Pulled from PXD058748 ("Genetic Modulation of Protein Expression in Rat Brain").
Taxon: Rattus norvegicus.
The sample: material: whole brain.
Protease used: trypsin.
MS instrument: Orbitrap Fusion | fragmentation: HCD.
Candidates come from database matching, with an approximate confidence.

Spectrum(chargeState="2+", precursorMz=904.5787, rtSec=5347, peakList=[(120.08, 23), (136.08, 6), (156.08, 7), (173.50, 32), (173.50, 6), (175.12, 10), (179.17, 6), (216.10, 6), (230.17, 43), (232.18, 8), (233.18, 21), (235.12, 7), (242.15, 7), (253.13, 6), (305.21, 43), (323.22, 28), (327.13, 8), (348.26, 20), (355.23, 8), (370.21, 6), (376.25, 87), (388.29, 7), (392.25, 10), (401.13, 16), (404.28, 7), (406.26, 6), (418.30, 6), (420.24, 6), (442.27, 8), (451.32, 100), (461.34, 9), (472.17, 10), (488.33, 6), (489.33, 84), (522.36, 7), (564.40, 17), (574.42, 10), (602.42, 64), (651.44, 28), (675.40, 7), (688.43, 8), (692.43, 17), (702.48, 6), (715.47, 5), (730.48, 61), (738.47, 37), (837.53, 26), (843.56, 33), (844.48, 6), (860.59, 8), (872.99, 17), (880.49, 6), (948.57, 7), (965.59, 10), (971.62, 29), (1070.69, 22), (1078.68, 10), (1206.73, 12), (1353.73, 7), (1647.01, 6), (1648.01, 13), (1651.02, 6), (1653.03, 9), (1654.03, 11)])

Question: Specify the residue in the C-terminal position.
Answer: Lysine, K.

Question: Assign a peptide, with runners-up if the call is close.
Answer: [+304.2071]-ALLQIRAMRK[+304.2071], secure, 98%

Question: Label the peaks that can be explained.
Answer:
m/z 242.15: int(LQ)
m/z 305.21: tag ion
m/z 348.26: a1
m/z 355.23: int(LLQ)
m/z 376.25: b1
m/z 451.32: y1
m/z 461.34: a2
m/z 489.33: b2
m/z 574.42: a3
m/z 602.42: b3
m/z 702.48: a4
m/z 730.48: b4
m/z 738.47: y3
m/z 843.56: b5
m/z 948.57: y5-NH3
m/z 965.59: y5
m/z 1078.68: y6
m/z 1206.73: y7